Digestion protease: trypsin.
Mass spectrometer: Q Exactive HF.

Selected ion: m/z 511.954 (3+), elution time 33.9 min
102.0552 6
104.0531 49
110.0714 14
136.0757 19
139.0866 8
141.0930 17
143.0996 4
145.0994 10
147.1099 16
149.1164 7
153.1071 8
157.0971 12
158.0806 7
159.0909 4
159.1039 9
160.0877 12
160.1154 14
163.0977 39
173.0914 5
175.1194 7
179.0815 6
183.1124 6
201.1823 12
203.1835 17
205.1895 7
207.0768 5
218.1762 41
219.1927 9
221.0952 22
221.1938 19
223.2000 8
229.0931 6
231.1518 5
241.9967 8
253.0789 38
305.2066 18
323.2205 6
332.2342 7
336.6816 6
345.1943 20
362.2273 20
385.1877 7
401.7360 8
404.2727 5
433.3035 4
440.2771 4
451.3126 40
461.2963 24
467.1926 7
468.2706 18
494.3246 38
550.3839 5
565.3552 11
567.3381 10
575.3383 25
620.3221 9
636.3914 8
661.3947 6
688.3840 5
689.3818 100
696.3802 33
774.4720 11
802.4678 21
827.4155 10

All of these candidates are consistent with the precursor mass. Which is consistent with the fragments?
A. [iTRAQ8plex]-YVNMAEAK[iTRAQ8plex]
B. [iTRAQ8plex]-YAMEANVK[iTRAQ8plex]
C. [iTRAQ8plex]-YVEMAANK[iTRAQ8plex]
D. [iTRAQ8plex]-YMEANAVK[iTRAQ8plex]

Option C: [iTRAQ8plex]-YVEMAANK[iTRAQ8plex].

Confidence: 0.99
Fragment annotation:
ion	m/z
imm. E	102.0552
imm. M	104.0531
imm. Y	136.0757
tag ion	305.2066
y1-H2O	433.3035
a1	440.2771
y1	451.3126
b1	468.2706
y2	565.3552
b2	567.3381
y3	636.3914
b3	696.3802
b4	827.4155